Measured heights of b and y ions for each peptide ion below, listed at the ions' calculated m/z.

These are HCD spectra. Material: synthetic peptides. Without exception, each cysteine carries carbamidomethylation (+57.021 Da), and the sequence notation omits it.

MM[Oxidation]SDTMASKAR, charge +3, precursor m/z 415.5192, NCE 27
175.12 10 y1
231.15 10 y4^2+
246.16 15 y2
266.66 14 y5^2+
279.08 11 b2
332.18 10 y6^2+
374.25 15 y3
382.71 34 y7^2+
440.22 14 y8^2+
461.28 68 y4
481.14 8 b4
483.74 100 y9^2+
532.32 79 y5
557.26 74 y10^2+
582.19 16 b5
663.36 23 y6
713.23 5 b6
764.41 20 y7
879.44 9 y8
966.47 3 y9

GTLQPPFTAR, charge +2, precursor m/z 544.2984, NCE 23
159.08 2 b2
272.16 4 b3
296.17 2 y5^2+
344.69 14 y6^2+
400.22 22 b4
408.72 3 y7^2+
465.26 3 y8^2+
497.27 1 b5
591.32 5 y5
688.38 100 y6
816.44 8 y7

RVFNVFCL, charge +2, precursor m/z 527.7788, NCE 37
132.10 19 y1
256.18 2 b2
259.15 3 b4^2+
292.13 54 y2
403.25 5 b3
517.29 64 b4
616.36 100 b5
763.42 68 b6
923.46 7 b7

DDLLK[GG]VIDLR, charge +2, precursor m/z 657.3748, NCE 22
175.12 20 y1
231.06 6 b2
288.20 95 y2
344.15 69 b3
403.23 65 y3
429.26 6 y6^2+
457.23 39 b4
485.81 41 y7^2+
516.31 52 y4
542.35 52 y8^2+
570.32 5 b9^2+
599.86 17 y9^2+
615.38 92 y5
699.37 50 b5
798.44 37 b6
857.52 100 y6
911.52 43 b7
970.60 29 y7
1026.55 64 b8
1083.69 2 y8
1139.63 16 b9

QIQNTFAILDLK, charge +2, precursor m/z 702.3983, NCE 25
147.11 15 y1
242.15 47 b2
260.20 46 y2
370.21 14 b3
375.22 35 y3
484.25 3 b4
488.31 58 y4
581.83 21 y10^2+
585.30 5 b5
601.39 31 y5
638.37 5 y11^2+
672.43 56 y6
732.37 2 b6
803.40 4 b7
819.50 70 y7
916.49 4 b8
920.55 42 y8
1029.57 3 b9
1034.59 80 y9
1162.65 100 y10
1275.73 5 y11

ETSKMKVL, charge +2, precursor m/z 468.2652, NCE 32
132.10 100 y1
231.10 21 b2
231.17 44 y2
353.22 20 y6^2+
359.27 21 y3
402.72 29 b7^2+
403.74 26 y7^2+
446.22 11 b4
490.31 18 y4
577.27 29 b5
618.40 13 y5
705.43 38 y6
804.43 26 b7

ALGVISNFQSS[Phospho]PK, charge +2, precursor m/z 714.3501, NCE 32
147.11 20 y1
185.13 64 b2
242.15 100 b3
244.17 20 y2
341.22 54 b4
498.20 8 y4
773.32 15 y6
887.37 20 y7
974.40 95 y8
1087.48 85 y9
1186.55 10 y10
1243.57 30 y11

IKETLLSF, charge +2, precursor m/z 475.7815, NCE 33
166.09 100 y1
242.19 3 b2
253.12 64 y2
366.20 2 y3
371.23 4 b3
393.24 6 b7^2+
472.28 3 b4
585.36 11 b5
698.44 5 b6
785.48 3 b7

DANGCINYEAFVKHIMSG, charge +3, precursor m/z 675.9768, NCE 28
163.07 15 y2
187.07 62 b2
294.11 11 y3
301.11 11 b3
358.14 14 b4
386.21 6 y7^2+
495.27 7 y9^2+
518.17 3 b5
544.25 14 y5
559.79 6 y10^2+
641.32 15 y11^2+
672.35 17 y6
698.34 60 y12^2+
754.88 65 y13^2+
771.42 13 y7
834.90 40 y14^2+
863.41 100 y15^2+
866.91 4 b15^2+
918.49 12 y8
920.43 77 y16^2+
989.52 12 y9
1118.57 6 y10
1281.63 4 y11
1395.67 4 y12

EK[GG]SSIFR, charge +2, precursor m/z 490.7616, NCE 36
175.12 18 y1
322.19 19 y2
372.19 2 b2
426.24 18 y6^2+
435.27 9 y3
522.30 24 y4
609.34 100 y5
851.47 2 y6

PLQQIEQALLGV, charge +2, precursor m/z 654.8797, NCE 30
118.09 8 y1
175.11 31 y2
211.14 4 b2
288.19 25 y3
339.20 11 b3
401.28 3 y4
467.26 20 b4
580.35 24 b5
709.39 17 b6
837.45 31 b7
908.48 100 b8
1021.57 43 b9
1134.65 2 b10
1191.67 2 b11